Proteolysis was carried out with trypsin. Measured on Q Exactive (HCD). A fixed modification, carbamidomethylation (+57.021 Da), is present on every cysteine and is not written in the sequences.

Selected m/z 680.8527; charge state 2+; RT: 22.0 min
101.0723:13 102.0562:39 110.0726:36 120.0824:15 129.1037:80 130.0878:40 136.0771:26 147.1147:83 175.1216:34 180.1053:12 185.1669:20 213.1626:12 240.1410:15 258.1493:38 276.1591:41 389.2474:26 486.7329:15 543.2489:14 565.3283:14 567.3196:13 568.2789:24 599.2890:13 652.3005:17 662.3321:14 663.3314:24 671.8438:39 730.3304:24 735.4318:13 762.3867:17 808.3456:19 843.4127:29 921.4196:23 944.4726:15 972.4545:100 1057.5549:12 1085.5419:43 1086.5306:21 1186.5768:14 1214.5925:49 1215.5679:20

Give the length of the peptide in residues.
11 residues.

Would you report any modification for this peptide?
No, none.

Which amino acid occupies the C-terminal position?
K, that is, lysine.

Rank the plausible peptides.
RPSEEMLELEK
Estimated confidence: confident
Other possibilities: none

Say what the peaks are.
147.1147 y1, 276.1591 y2, 389.2474 y3, 599.2890 b5, 730.3304 b6, 843.4127 b7, 972.4545 b8, 486.7329 b8²⁺, 1085.5419 b9, 1214.5925 b10, 129.1037 y1-H2O, 130.0878 y1-NH3, 258.1493 y2-H2O, 1186.5768 y10-H2O, 1057.5549 a9, 671.8438 prec-H2O²⁺, 102.0562 E immonium

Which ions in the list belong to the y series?
y1, y2 and y3.

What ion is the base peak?
The ion observed at m/z 972.4545 is b8. It represents the first 8 residues (RPSEEMLE), charge 1+.